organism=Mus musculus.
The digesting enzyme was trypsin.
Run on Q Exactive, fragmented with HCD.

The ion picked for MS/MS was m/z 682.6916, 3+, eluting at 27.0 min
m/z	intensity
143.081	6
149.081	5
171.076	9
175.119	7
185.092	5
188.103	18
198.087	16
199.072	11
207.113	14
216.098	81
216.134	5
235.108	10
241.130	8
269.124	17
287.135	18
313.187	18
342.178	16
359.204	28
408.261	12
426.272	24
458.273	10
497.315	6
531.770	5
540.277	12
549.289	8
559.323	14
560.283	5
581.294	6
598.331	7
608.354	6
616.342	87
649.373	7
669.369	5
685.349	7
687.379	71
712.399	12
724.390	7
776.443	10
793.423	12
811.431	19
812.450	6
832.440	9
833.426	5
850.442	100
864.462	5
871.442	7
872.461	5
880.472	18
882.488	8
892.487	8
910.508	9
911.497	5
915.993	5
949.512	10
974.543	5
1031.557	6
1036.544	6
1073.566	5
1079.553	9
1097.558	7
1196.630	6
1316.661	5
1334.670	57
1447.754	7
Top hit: NTAPSKLPSNSVYAGTVPSR
ID confidence: 99%
Molecular formula: C88H144N26O30
Error: -0.6 ppm
Matched intensity: 79%
Source protein: Mitochondrial antiviral-signaling protein (Mavs, Q8VCF0)
Location: 320-339
Neutral mass: 2045.053 Da
Cleavage: one end was not made by the enzyme
Peak identities:
175.119 y1 +R
359.204 y3 +PS
458.273 y4 +V
559.323 y5 +T
616.342 y6 +G
687.379 y7 +A
850.442 y8 +Y
949.512 y9 +V
1036.544 y10 +S
1334.670 y13 +PSN
1447.754 y14 +L
880.472 y17++ +PSK
915.993 y18++ +A
216.098 b2 +NT
287.135 b3 +A
712.399 b7
1097.558 b11
549.289 b11++
1196.630 b12 +V
342.178 y3-NH3
598.331 y6-H2O
669.369 y7-H2O
832.440 y8-H2O
1316.661 y13-H2O
198.087 b2-H2O
199.072 b2-NH3
269.124 b3-H2O
1079.553 b11-H2O
540.277 b11-H2O++
188.103 a2
185.092 PS internal
207.113 YA-CO internal
216.134 SK internal
235.108 YA internal
313.187 PSK internal
426.272 PSKL internal